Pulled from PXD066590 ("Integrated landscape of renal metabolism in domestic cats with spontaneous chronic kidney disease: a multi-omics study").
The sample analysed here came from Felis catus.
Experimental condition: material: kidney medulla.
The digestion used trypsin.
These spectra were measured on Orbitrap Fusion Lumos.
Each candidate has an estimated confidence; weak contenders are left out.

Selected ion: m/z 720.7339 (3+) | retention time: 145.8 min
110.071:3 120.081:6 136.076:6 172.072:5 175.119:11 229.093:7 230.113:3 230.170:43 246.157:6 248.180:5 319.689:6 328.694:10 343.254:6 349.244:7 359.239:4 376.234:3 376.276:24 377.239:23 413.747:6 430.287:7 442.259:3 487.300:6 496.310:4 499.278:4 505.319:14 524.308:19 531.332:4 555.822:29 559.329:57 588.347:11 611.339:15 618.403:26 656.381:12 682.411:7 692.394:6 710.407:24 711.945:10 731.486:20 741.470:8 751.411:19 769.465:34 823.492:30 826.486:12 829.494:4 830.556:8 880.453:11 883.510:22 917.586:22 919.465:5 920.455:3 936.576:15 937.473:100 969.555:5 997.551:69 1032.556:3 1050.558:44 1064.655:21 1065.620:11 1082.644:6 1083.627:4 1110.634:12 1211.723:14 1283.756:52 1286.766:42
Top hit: [+229.1629]-LSEPLGGNLLGEYTQLAR
Reliability: confident
Other contenders: none
Modified residues: a TMT 6/10/11-plex tag on the N-terminus; Precursor error: +0.4 ppm; Explained intensity: 52%; Cleavages seen: 17 of 17; Protein's organism: Felis catus; Observed mass: 2159.180 Da
Peak labels: 175.119 is y1, 246.157 is y2, 359.239 is y3, 487.300 is y4, 588.347 is y5, 751.411 is y6, 880.453 is y7, 937.473 is y8, 1050.558 is y9, 343.254 is b1, 430.287 is b2, 559.329 is b3, 656.381 is b4, 769.465 is b5, 826.486 is b6, 883.510 is b7, 997.551 is b8, 1110.634 is b9, 919.465 is y8-H2O, 920.455 is y8-NH3, 1032.556 is y9-H2O, 531.332 is a3, 741.470 is a5, 969.555 is a8, 1082.644 is a9, 172.072 is internal GN, 229.093 is internal GGN, 230.113 is internal TQ, 136.076 is immonium Y, 230.170 is whole tag